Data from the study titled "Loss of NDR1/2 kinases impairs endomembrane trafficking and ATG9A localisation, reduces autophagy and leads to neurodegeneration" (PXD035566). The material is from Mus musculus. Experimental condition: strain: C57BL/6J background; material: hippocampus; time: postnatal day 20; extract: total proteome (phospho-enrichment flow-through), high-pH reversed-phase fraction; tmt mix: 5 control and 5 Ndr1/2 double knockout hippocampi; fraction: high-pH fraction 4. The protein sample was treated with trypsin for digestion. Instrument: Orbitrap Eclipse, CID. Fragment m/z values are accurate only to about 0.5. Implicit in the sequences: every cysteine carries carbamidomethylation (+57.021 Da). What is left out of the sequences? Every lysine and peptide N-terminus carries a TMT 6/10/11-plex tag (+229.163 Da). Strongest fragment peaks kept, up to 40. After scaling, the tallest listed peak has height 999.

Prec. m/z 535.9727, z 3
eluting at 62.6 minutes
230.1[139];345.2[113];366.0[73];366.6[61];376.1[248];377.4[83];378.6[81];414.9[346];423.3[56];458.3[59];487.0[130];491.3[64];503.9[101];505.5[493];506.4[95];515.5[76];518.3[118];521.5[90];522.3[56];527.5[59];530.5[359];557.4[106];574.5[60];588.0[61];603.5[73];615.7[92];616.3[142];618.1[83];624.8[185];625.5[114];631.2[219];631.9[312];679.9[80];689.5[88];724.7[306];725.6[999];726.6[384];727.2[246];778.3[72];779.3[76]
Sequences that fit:
  DIVRDCLEK | 0.99
Mods: only the fixed ones | Mass error: +0.1 ppm | Intensity explained: 29% | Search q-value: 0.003 | Protein match: Rap guanine nucleotide exchange factor 2 (Rapgef2, Q8CHG7) | Protein positions: 105-113 | Measured neutral mass: 1604.896 Da
Interpreted peaks: 345.2 b1; 376.1 y1; 414.9 b5(2+); 458.3 b2; 505.5 y2; 506.4 y2 isotope; 557.4 b3; 616.3 b8(2+); 631.2 y8(2+); 778.3 y4